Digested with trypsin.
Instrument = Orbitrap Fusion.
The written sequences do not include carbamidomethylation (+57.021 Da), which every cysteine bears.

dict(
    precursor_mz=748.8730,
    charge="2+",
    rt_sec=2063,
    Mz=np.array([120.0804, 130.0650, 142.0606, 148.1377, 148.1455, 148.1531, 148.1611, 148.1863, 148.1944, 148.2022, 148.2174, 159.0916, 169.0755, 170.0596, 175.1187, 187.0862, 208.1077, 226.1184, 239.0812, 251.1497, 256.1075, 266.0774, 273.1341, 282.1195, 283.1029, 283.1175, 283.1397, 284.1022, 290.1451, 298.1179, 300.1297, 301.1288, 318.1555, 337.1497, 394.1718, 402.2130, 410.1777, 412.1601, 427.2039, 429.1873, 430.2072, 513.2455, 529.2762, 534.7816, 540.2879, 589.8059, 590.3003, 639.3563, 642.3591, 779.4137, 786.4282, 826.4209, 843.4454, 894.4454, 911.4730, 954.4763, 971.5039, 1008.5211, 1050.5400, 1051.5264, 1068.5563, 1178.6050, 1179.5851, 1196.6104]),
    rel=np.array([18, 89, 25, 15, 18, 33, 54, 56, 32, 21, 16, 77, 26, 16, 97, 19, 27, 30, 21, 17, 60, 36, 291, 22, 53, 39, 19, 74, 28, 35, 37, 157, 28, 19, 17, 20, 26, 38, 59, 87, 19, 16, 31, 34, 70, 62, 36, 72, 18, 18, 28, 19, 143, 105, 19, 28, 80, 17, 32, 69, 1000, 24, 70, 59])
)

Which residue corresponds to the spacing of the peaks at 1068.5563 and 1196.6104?
Peak-to-peak difference 128.0541; matches glutamine (Q), residue mass 128.0586.

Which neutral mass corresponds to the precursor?
1495.731 Da = 2 × (m/z − 1.00728).

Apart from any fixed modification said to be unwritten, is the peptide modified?
The answer is no.

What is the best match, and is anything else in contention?
- NWQPQGFVLHDR (0.99)

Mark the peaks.
F immonium at 120.0804, W immonium at 159.0916, y1 at 175.1187, internal QP at 226.1184, internal LH at 251.1497, a2 at 273.1341, b2-H2O at 283.1175, internal PQG at 283.1397, b2-NH3 at 284.1022, y2 at 290.1451, b2 at 301.1288, y3-NH3 at 410.1777, b3-NH3 at 412.1601, y3 at 427.2039, b3 at 429.1873, internal PQGF at 430.2072, internal PQGFV at 529.2762, y9++ at 534.7816, y4 at 540.2879, y10-H2O++ at 589.8059, y10-NH3++ at 590.3003, y5 at 639.3563, internal PQGFVL at 642.3591, y6 at 786.4282, y7-NH3 at 826.4209, y7 at 843.4454, y8-NH3 at 954.4763, y8 at 971.5039, y9-H2O at 1050.5400, y9-NH3 at 1051.5264, y9 at 1068.5563, y10-H2O at 1178.6050, y10-NH3 at 1179.5851, y10 at 1196.6104